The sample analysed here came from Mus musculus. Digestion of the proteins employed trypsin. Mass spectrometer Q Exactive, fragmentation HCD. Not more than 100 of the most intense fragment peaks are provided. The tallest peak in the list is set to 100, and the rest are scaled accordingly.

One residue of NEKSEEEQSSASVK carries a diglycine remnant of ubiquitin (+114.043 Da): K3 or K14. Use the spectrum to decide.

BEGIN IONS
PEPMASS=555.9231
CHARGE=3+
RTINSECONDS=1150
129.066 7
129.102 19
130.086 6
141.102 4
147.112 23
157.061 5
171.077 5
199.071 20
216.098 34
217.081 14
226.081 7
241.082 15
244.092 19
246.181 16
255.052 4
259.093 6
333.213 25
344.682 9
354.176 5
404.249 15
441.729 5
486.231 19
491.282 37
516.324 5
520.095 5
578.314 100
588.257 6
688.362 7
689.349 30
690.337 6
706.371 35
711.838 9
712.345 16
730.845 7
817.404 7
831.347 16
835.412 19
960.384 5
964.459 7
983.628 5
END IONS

What is seen for y5 at 491.282, y6 at 578.314 and y7 at 706.371 fits K3 and does not fit K14. The modification is located at K3, i.e. NEK(gg)SEEEQSSASVK.

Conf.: 99%
Fragment annotation:
y6	578.314
y5	491.282
y7	706.371
a2	216.098
y7-NH3	689.349
y3	333.213
y1	147.112
internal-SE-H2O	199.071
y8	835.412
y1-H2O	129.102
b2	244.092
b3	486.231
y2	246.181
b6	831.347
y4	404.249
internal-EE-H2O	241.082
internal-SE	217.081
y12++	711.838
y7-H2O++	344.682
b2-H2O	226.081
y9	964.459
y7-H2O	688.362
y8-H2O	817.404
internal-EE	259.093
y1-NH3	130.086
b7	960.384